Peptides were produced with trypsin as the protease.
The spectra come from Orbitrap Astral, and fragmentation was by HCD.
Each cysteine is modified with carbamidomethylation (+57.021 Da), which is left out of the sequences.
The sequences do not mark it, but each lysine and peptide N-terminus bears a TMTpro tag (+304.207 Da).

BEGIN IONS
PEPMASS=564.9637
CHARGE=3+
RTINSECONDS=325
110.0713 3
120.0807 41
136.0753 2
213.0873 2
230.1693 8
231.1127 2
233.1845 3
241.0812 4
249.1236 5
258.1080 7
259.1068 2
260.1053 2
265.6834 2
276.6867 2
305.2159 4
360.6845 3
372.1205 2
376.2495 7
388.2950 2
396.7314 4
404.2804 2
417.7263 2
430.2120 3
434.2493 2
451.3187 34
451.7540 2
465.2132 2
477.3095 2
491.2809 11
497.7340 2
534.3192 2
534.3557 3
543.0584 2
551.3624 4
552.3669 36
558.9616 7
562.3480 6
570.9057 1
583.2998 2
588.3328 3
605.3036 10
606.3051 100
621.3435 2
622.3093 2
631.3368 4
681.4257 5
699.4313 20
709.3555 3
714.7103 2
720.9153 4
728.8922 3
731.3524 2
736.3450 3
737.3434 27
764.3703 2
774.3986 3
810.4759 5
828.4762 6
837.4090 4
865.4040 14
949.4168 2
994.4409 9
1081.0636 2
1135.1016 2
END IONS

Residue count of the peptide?
It has 9 residues.

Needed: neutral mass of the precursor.
Neutral mass: 1691.869 Da; formula: (m/z − 1.00728) × 3.

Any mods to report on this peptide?
The answer is no.

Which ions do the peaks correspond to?
606.3051 = b3, 120.0807 = imm F, 552.3669 = y2, 451.3187 = y1, 737.3434 = b4, 699.4313 = y3, 865.4040 = b5, 491.2809 = b2, 994.4409 = b6, 258.1080 = QE internal, 376.2495 = b1, 558.9616 = prec-H2O³⁺, 828.4762 = y4, 249.1236 = FT internal, 681.4257 = y3-H2O, 810.4759 = y4-H2O, 837.4090 = a5, 305.2159 = cleaved tag, 534.3557 = y2-H2O, 260.1053 = MQ internal, 231.1127 = FT-H2O internal, 276.6867 = y2²⁺

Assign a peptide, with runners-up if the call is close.
1) ADDMQEFTK (confidence 99%)

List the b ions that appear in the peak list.
b1, b2, b3, b4, b5 and b6.

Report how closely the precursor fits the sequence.
The calculated m/z equals 564.9635; accordingly, the error equals +0.4 ppm.

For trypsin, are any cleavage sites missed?
None.

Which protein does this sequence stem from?
S-adenosylhomocysteine hydrolase-like protein 1 (AHCYL1, O43865), residues 45 to 53.